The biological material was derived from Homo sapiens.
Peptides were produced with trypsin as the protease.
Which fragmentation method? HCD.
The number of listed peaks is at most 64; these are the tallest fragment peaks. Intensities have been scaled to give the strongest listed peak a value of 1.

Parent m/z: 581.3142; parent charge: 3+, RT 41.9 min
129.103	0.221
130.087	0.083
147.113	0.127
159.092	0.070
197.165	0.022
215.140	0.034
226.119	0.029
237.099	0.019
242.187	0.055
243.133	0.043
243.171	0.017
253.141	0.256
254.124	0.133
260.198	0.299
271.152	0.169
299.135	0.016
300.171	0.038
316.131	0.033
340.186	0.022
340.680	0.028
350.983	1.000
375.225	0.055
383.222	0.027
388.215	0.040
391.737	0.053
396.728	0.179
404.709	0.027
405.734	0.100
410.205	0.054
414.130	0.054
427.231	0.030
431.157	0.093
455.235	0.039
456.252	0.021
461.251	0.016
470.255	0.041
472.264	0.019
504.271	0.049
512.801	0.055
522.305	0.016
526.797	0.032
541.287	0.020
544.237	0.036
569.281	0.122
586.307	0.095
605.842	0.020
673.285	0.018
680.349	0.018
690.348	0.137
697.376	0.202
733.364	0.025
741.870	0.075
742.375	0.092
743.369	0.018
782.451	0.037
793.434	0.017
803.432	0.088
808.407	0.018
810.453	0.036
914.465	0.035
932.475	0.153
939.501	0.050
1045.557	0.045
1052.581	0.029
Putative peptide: NRPSNKLEIWEDLK - 0.99
PTMs: none
Elemental formula: C77H124N22O24
Mass error: +2.8 ppm
Share of listed intensity explained: 67%
Residues whose order the peaks leave open: N1-R2, P3-S4
Assignments:
mz,ion
147.113,y1
260.198,y2
375.225,y3
504.271,y4
690.348,y5
803.432,y6
932.475,y7
1045.557,y8
271.152,b2
455.235,b4
569.281,b5
697.376,b6
810.453,b7
405.734,b7++
939.501,b8
470.255,b8++
1052.581,b9
526.797,b9++
741.870,b12++
129.103,y1-H2O
130.087,y1-NH3
242.187,y2-H2O
243.171,y2-NH3
914.465,y7-H2O
253.141,b2-H2O
254.124,b2-NH3
680.349,b6-NH3
340.186,b6-H2O++
340.680,b6-NH3++
793.434,b7-NH3
396.728,b7-H2O++
461.251,b8-H2O++
733.364,b12-NH3++
541.287,a5
215.140,int LE-CO
243.133,int LE
299.135,int PSN
300.171,int IW
316.131,int WE
427.231,int PSNK
431.157,int WED
159.092,immonium W
742.375,b12++ isotope